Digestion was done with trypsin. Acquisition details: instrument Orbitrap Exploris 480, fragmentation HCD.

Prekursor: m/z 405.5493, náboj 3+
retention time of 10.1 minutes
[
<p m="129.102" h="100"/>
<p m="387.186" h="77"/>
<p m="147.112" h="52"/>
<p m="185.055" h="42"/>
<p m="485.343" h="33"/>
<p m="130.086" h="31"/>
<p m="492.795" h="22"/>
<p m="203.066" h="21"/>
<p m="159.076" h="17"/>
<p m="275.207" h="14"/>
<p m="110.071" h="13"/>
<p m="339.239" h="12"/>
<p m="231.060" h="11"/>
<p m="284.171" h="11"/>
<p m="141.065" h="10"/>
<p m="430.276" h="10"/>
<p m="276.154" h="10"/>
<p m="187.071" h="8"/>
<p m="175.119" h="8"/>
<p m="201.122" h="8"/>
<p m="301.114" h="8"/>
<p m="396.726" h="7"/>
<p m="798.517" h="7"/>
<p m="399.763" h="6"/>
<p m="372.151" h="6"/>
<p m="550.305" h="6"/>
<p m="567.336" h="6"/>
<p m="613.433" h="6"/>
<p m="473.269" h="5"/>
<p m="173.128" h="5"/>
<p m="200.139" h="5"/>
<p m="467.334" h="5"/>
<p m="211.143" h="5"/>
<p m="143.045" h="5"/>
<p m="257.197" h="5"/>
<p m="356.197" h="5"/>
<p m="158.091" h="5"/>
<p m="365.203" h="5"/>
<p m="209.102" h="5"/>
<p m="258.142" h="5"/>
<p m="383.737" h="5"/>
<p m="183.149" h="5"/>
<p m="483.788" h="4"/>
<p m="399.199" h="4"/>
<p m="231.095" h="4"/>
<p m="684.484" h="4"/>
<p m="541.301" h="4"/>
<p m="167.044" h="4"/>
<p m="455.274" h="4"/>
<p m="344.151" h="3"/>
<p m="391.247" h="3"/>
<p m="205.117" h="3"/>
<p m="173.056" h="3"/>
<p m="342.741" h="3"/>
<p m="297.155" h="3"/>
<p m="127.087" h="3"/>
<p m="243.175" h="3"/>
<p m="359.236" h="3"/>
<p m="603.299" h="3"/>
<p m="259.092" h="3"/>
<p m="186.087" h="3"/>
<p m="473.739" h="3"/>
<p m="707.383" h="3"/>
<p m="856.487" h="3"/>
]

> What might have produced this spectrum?
1. DDGENAKPIKK [0.99]

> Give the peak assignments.
m/z 129.102: y1-18
m/z 130.086: y1-17
m/z 147.112: y1
m/z 203.066: a2
m/z 231.060: b2
m/z 243.175: y4^2+
m/z 257.197: y2-18
m/z 275.207: y2
m/z 301.114: int. GEN
m/z 339.239: int. KPI
m/z 342.741: y6^2+
m/z 372.151: int. GENA
m/z 391.247: y7-17^2+
m/z 399.763: y7^2+
m/z 455.274: y8-18^2+
m/z 467.334: y4-18
m/z 483.788: y9-18^2+
m/z 485.343: y4
m/z 492.795: y9^2+
m/z 541.301: y10-18^2+
m/z 550.305: y10^2+
m/z 613.433: y5
m/z 798.517: y7